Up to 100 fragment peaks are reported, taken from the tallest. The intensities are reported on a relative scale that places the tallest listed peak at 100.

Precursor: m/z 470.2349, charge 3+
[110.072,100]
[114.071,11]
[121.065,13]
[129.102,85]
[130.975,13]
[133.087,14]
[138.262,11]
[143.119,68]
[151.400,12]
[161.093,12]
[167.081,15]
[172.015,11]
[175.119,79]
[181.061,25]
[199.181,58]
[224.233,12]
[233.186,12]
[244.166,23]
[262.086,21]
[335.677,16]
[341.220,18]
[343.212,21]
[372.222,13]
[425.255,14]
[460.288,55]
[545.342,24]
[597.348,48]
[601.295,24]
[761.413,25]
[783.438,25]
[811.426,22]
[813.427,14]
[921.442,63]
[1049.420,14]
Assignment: ILNM[+15.9949]C[+57.0215]TDELKR
How sure: 0.98
Modified residues: oxidation on M4 and carbamidomethylation on C5 | Chemical formula: C57H101N17O20S2 | Bonds covered: 5 of 10
Fragment assignments: y1 (175.119), a2 (199.181), b3 (341.220), y4 (545.342), y6 (761.413), y7 (921.442)

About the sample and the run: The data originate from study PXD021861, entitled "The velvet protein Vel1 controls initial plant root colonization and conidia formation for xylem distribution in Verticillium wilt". Species sampled: Verticillium dahliae JR2. Recorded for this sample: strain: JR2; material: mycelium; medium: potato dextrose medium; time: 72 h growth; extract: GFP-Trap affinity pull-down. Digestion: trypsin. Instrument for these spectra: Q Exactive HF. Multiply charged fragments may be listed at their singly charged m/z, since the data were charge-deconvoluted.